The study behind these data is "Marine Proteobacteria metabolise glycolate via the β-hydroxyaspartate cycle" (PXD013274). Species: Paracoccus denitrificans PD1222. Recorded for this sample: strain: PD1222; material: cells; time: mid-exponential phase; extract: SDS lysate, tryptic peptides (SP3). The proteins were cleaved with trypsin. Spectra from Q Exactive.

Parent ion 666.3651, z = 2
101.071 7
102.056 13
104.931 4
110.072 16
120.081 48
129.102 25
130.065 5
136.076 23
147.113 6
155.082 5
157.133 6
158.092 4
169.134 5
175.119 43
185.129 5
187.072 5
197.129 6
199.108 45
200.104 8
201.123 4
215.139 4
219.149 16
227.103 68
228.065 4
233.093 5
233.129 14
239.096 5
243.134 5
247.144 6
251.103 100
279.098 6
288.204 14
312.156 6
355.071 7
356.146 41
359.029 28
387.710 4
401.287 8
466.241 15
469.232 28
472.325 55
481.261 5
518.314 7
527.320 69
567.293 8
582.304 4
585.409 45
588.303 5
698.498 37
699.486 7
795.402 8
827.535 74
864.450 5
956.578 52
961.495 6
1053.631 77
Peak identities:
y1: 175.119
y2: 288.204
y3: 401.287
y4: 472.325
y5: 585.409
y6: 698.498
y7: 827.535
y8: 956.578
y9: 1053.631
y9^2: 527.320
b2: 279.098
y1-NH3: 158.092
y9-H2O^2: 518.314
a2: 251.103
int IA-CO: 157.133
int IA: 185.129
int PE-CO: 199.108
int EL-CO: 215.139
int PE: 227.103
int EL: 243.134
int PEE: 356.146
int PEEL: 469.232
imm(E): 102.056
imm(Y): 136.076
Possible peptides:
1. DYPEELIAILR, probability 0.99
Modified residues: none | Chemical formula: C61H98N14O19 | Mass error: +1.8 ppm | Intensity explained: 73% | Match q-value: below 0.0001 | From protein: Putative transcriptional regulator, MerR family (Pden_3477, A1B7Q4) | Precursor neutral mass: 1330.716 Da